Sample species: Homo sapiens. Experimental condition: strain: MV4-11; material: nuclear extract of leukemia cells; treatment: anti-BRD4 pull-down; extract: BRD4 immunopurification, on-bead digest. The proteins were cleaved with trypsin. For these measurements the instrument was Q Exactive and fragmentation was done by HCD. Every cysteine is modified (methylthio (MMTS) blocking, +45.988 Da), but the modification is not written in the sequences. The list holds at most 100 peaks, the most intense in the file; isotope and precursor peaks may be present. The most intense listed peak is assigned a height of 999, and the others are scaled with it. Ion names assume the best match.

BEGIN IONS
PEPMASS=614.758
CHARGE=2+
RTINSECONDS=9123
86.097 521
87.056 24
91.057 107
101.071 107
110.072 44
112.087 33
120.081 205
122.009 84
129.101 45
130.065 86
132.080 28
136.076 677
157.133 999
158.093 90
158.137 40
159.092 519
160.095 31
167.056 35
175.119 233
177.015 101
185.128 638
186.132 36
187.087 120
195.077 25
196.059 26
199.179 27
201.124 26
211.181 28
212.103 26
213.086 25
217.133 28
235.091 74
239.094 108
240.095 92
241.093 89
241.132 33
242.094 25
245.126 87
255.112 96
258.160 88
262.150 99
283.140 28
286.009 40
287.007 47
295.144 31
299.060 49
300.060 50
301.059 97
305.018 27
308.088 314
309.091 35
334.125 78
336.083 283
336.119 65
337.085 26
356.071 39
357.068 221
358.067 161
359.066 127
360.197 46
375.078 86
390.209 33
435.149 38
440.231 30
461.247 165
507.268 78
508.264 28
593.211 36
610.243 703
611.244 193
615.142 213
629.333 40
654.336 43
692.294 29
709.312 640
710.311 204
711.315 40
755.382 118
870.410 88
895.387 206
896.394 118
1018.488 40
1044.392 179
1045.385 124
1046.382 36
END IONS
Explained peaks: y1 +R at 175.119; y2 +S at 262.150; y3 +Q at 390.209; y4 +A at 461.247; y5 +C at 610.243; y6 +V at 709.312; y7 +W at 895.387; y8 +C at 1044.392; b2 +AL at 185.128; b3 +C at 334.125; y1-NH3 at 158.093; y2-NH3 at 245.126; y5-NH3 at 593.211; a2 at 157.133; int CW-CO at 308.088; int CW at 336.083; int CWV at 435.149; immonium L/I at 86.097; immonium Q at 101.071; immonium R-NH3 at 112.087; immonium W at 159.092; a2 iso1 at 158.137; immonium W iso1 at 160.095; b2 iso1 at 186.132; int CW-CO iso1 at 309.091; int CW iso1 at 337.085; y5 iso1 at 611.244; y6 iso1 at 710.311; y6 iso2 at 711.315; y7 iso1 at 896.394
Rank 1: ALCWVCAQSR (99%)
Elemental formula: C50H81N15O13S4
Monoisotopic mass: 1227.5021 Da
Cleavages seen: 8 of 9
Source protein: E3 ubiquitin-protein ligase TRIM21 (TRIM21, P19474)
Residues: 109-118
Stretches of unproven order: A1-L2